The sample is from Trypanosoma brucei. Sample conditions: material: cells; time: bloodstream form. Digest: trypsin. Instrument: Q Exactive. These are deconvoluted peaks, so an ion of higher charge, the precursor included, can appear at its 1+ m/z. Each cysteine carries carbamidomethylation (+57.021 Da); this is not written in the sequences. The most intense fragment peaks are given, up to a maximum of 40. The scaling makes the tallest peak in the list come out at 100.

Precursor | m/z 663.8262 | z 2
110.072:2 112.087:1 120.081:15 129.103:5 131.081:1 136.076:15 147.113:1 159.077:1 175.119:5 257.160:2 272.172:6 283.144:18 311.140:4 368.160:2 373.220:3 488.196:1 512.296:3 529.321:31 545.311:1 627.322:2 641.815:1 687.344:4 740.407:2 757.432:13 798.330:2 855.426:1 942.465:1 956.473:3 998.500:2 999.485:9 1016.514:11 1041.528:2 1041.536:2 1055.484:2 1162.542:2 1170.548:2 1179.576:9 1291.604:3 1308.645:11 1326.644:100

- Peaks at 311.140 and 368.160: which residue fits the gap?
  The gap amounts to 57.020; the matching residue is glycine (G) at residue mass 57.021.

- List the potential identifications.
  FYGSDLDTRPR, 99%

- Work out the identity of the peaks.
  Imm-R-NH3: 112.087
Imm-F: 120.081
Imm-Y: 136.076
y1: 175.119
y2: 272.172
a2: 283.144
b2: 311.140
b3: 368.160
y4-NH3: 512.296
y4: 529.321
y5-NH3: 627.322
y6-NH3: 740.407
y6: 757.432
b7: 798.330
y7-NH3: 855.426
y8-NH3: 942.465
y9-H2O: 998.500
y9-NH3: 999.485
y9: 1016.514
b9: 1055.484
y10-NH3: 1162.542
y10: 1179.576
precursor: 1326.644

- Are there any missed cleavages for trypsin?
  No.

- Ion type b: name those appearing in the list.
  b2, b3, b7 and b9.